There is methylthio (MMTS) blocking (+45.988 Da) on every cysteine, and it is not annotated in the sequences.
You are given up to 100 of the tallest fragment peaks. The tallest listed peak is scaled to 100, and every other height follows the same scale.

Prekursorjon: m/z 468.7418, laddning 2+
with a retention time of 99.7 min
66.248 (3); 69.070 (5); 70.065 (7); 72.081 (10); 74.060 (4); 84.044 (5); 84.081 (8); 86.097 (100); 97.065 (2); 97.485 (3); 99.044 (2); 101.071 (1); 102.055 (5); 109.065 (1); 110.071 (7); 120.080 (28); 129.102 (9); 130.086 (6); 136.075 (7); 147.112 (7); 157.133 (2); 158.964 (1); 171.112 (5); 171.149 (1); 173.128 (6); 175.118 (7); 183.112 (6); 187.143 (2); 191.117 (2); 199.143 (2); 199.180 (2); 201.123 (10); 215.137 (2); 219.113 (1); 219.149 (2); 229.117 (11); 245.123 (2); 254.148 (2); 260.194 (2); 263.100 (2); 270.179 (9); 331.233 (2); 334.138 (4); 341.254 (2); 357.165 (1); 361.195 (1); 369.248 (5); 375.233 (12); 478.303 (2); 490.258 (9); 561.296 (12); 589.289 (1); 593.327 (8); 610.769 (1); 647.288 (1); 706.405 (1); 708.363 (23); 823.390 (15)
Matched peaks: {"y1": 175.118, "y3": 375.233, "y4": 490.258, "y5": 561.296, "y6": 708.363, "y7": 823.390, "b2": 229.117, "y2-NH3": 245.123, "a2": 201.123, "internal FA-CO": 191.117, "internal FA": 219.113, "internal DF": 263.100, "internal DFA": 334.138, "imm(L/I)": 86.097, "imm(F)": 120.080}
Best match: IDFADLSR (confident)
PTMs: none; Theoretical neutral mass: 935.4712 Da; Intensity explained: 59%; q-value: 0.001; Source protein: Bud site selection protein 3 (BUD3, P25558); Measured neutral mass: 935.469 Da; Order taken from the database: L6-S7

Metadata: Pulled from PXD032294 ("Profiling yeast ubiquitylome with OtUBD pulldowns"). The sample was prepared from Saccharomyces cerevisiae. The sample: material: whole cell lysate, affinity pulldown eluate; medium: YPD; time: mid-exponential phase. Enzyme: trypsin. Acquisition was done on Q Exactive.